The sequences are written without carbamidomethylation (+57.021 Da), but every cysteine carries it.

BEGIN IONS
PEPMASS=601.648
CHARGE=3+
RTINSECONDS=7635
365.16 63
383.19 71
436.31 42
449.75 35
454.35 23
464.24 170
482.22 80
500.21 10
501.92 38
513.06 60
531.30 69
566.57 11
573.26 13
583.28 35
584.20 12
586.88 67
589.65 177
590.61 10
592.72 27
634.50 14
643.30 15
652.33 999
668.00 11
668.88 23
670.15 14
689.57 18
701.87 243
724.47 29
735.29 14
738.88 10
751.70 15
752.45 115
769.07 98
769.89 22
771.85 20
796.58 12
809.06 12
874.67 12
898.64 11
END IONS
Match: EGLTVLEYFISTHGAR(+10) - firm
Chemical formula: C75[13C]6H125N17[15N]4O25
Theoretical neutral mass: 1801.9238 Da
Bonds covered: 6 of 15
Neutral mass: 1801.922 Da
Order not fixed by the main ion series: E1-L3, L6-E7, F9-I10, S11-R16
Peaks accounted for:
449.75	y8++
531.30	y9++
652.33	y11++
701.87	y12++
752.45	y13++
583.28	b10++
586.88	y10-H2O++
383.19	b4-H2O
482.22	b5-H2O
724.47	b7-H2O

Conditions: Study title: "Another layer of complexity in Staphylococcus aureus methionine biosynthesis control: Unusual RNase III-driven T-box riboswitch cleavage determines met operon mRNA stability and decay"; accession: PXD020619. The sample originates from Staphylococcus aureus subsp. aureus str. Newman. Proteolysis was carried out with trypsin. Fragmentation = CID. The fragment scans are low resolution (about ±0.5 m/z).